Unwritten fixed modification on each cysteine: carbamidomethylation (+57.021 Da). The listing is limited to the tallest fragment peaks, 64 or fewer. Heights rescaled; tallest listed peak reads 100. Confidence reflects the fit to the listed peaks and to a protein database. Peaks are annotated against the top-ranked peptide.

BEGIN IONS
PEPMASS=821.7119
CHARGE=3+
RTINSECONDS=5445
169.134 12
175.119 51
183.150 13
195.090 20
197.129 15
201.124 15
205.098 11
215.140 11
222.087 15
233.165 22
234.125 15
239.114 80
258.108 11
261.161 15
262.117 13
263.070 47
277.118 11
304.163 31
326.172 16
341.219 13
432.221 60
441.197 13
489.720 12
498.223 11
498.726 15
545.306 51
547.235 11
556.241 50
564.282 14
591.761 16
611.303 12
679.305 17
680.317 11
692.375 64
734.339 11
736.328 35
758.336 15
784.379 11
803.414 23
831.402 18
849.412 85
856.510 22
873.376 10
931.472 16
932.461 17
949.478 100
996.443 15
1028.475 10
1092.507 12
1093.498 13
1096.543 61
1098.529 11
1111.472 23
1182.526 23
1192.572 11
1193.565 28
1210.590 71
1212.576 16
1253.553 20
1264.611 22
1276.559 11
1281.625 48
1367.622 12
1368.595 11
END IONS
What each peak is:
* 175.12 = y_1
* 304.16 = y_2
* 432.22 = y_3
* 545.31 = y_4
* 692.38 = y_5
* 949.48 = y_7
* 1096.54 = y_8
* 1210.59 = y_9
* 1281.63 = y_10
* 239.11 = b_2
* 564.28 = b_5
* 679.31 = b_6
* 736.33 = b_7
* 849.41 = b_8
* 996.44 = b_9
* 498.73 = b_9^2
* 1111.47 = b_10
* 556.24 = b_10^2
* 591.76 = b_11^2
* 1253.55 = b_12
* 803.41 = y_6-NH3
* 931.47 = y_7-H2O
* 1192.57 = y_9-H2O
* 1193.57 = y_9-NH3
* 831.40 = b_8-H2O
* 489.72 = b_9-H2O^2
* 547.24 = b_10-H2O^2
* 169.13 = internal PV-CO
* 197.13 = internal PV
* 233.17 = internal FL-CO
* 258.11 = internal EQ
* 261.16 = internal FL
* 263.07 = internal M(+15.99)D
* 277.12 = internal FE
* 326.17 = internal PVE
* 441.20 = internal PVED
* 498.22 = internal PVEDG
* 611.30 = internal PVEDGI
Plausible peptides:
1. THPVEDGIM(+15.99)DAANFEQFLQER (prob. 99%)
Formula: C106H159N29O37S; Precursor mass error: -1.4 ppm; Bond coverage: 16 of 20; Species: Homo sapiens; Precursor neutral mass: 2462.114 Da; Peptide ends: one end was not made by the enzyme

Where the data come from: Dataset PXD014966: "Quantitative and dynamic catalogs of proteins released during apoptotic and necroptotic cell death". The sample was prepared from Homo sapiens. The sample: time: 7 h; method: label-free. Protein cleavage by trypsin. The spectra were recorded with HCD fragmentation.